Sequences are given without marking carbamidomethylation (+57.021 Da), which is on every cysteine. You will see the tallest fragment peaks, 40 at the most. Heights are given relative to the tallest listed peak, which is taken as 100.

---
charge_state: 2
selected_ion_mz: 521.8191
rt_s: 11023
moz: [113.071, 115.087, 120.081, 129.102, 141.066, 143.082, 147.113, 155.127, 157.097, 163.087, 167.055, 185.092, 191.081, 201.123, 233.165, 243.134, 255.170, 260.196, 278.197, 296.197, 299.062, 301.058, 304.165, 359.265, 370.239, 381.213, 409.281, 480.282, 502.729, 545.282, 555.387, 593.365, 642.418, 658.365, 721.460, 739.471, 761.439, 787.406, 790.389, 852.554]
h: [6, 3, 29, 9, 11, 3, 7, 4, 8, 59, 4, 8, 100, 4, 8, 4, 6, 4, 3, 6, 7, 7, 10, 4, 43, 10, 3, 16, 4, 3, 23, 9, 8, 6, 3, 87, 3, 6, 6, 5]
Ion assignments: y_1 +K 147.113; y_2 +I 260.196; y_3 +V 359.265; y_5 +PV 555.387; y_5++ 278.197; y_6 +S 642.418; y_7 +P 739.471; y_7++ 370.239; y_8 +L 852.554; b_1 +(carb)-F 191.081; b_2 +L 304.165; y_1-H2O 129.102; y_7-H2O 721.460; a_1 163.087; internal PS-CO 157.097; internal PS 185.092; internal PVV 296.197; internal PSPV 381.213; internal PVVI 409.281; internal PSPVV 480.282; internal PSPVVI 593.365; F immonium 120.081
What it could be: {"(carb)-FLPSPVVIK": "99%"}
PTMs: carbamylation on the N-terminus
Formula: C51H83N11O12
Bond coverage: 7 of 8
Precursor neutral mass: 1041.624 Da
Residues the ladder does not order: P5-V6

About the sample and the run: The sample was obtained from Homo sapiens. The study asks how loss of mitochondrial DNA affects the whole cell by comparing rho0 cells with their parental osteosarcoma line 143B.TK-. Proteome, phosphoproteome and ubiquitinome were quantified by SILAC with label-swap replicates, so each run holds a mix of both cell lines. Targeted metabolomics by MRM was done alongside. Sample conditions: material: cells; strain: 143B.TK- and its rho0 derivative (mixed); method: SILAC labelling, Q Exactive; silac mix: rho0 cells versus parental 143B.TK- cells. Digestion: trypsin. Fragmentation = HCD.